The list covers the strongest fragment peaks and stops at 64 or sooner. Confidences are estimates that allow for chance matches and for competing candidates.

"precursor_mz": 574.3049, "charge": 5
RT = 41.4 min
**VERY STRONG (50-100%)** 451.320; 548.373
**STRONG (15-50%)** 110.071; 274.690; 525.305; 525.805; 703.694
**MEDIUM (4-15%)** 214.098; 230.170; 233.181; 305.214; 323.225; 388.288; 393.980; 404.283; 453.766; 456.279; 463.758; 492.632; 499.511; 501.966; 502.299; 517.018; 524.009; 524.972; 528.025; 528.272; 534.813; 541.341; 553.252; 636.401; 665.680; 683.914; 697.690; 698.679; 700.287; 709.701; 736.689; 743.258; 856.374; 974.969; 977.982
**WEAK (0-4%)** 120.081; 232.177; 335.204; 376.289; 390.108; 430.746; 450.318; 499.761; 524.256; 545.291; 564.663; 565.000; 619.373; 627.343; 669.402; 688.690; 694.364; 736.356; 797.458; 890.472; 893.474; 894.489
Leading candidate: (tmtpro)-VHQQHK(tmtpro)HS(ph)FC(cam)DNLPK(tmtpro), probability 99%
Mods: a TMTpro tag on the N-terminus, a TMTpro tag on K6, phosphorylation on S8, carbamidomethylation on C10 and a TMTpro tag on K15
Chemical formula: C105[13C]21H199N30[15N]6O35PS
Share of listed intensity explained: 48%
Backbone bonds with an ion: 9 of 14
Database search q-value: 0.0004
Taxon: Homo sapiens
Assignments: imm H (110.071); imm F (120.081); y2^2 (274.690); intact tag (305.214); b3^2 (335.204); a1 (376.289); internal C(cam)DN (390.108); b1 (404.283); y1 (451.320); b6^3 (456.279); b7^3 (501.966); b7^3 iso1 (502.299); b2 (541.341); y2 (548.373); b3 (669.402); b6^2 (683.914); b12^3 (736.356); b12^3 iso1 (736.689); b4 (797.458)

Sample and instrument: Organism of origin: Homo sapiens. The sample: strain: HEC-50B; material: cells; time: 12 days culture; extract: phosphopeptides (Fe-NTA enrichment); mixed conditions: wild type and MAPK14 knockout, 2D monolayer and 3D spheroid; fraction: 2. Protease: trypsin. The instrument was Orbitrap Exploris 480, and the fragmentation method was HCD.